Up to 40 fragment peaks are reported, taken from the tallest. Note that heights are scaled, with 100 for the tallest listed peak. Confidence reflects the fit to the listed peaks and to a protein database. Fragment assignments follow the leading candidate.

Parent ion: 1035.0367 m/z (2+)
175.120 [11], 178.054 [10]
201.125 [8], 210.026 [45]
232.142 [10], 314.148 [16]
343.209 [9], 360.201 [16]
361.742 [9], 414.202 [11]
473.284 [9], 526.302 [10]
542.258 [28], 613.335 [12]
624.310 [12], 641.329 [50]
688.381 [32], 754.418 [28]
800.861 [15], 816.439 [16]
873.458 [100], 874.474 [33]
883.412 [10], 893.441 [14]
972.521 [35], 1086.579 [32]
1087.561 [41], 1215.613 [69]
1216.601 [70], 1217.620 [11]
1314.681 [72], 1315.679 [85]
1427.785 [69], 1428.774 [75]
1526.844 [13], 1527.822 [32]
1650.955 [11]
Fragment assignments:
mz,ion
175.12,y(1)
201.13,a(2)
232.14,y(2)
314.15,GQQ internal
360.20,y(4)
414.20,b(4)
473.28,y(5)
542.26,b(5)
613.34,a(6)
624.31,b(6)-NH3
641.33,b(6)
688.38,y(8)
754.42,b(7)
816.44,y(10)
873.46,y(11)
972.52,y(12)
1087.56,y(13)
1216.60,y(14)
1315.68,y(15)
1428.77,y(16)
1527.82,y(17)
Candidate: DLGQQVIVEN[+0.9840]VGGAGGTLGAGR
Estimated confidence: 95%
Molecular formula: C86H145N27O32 | Monoisotopic mass: 2068.0549 Da | Matched intensity: 62% | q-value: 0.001 | Order not fixed by the main ion series: D1-Q4, G13-A14, G15-T17, G19-A20

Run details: Protein cleavage by trypsin. MS used: Q Exactive.